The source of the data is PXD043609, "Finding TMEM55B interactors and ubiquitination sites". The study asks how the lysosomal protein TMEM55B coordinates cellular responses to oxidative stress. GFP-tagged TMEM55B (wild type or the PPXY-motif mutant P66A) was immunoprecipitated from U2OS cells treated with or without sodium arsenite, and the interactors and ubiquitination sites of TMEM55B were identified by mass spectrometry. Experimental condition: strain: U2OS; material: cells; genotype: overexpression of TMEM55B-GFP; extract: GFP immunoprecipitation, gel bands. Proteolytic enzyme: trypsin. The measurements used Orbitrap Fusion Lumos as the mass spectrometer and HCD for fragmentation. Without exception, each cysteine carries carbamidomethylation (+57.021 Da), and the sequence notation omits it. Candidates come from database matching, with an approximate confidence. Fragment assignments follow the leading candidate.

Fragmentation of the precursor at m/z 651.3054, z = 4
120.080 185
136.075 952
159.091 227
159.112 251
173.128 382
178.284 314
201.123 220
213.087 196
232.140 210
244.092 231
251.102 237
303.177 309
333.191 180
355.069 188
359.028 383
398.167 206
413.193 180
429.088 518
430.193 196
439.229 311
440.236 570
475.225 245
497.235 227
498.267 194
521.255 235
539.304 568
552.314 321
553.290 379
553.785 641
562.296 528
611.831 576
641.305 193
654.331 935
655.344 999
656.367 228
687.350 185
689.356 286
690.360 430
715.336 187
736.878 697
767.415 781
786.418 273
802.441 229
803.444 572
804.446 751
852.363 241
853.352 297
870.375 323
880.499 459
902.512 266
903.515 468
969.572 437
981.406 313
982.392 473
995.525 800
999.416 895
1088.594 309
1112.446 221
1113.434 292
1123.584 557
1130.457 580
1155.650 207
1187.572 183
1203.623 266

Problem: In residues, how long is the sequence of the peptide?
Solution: 22 residues in total.

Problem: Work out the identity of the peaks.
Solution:
- y2 +GR, 232.140
- y3 +A, 303.177
- y4 +H, 440.236
- y5 +V, 539.304
- y6 +D, 654.331
- y7 +L, 767.415
- y8 +L, 880.499
- y9 +D, 995.525
- y9++, 498.267
- y10 +Q, 1123.584
- y10++, 562.296
- y11++ +V, 611.831
- y12++ +S, 655.344
- y13++ +Y, 736.878
- b3 +QHF, 413.193
- b5 +VE, 641.305
- b7 +ND, 870.375
- b8 +E, 999.416
- b9 +M, 1130.457
- y10-H2O++, 553.290
- y10-NH3++, 553.785
- b7-H2O, 852.363
- b7-NH3, 853.352
- b8-H2O, 981.406
- b8-NH3, 982.392
- b9-H2O, 1112.446
- b9-NH3, 1113.434
- internal-EN, 244.092
- internal-YS, 251.102
- internal-SVQD, 430.193
- imm F, 120.080
- imm Y, 136.075

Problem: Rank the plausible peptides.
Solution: QHFVENDEMYSVQDLLDVHAGR
Certainty: confident, 99%
Other possibilities: none

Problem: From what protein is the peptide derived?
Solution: Differentially expressed in FDCP 8 homolog (DEF8, Q6ZN54), residues 400 to 421.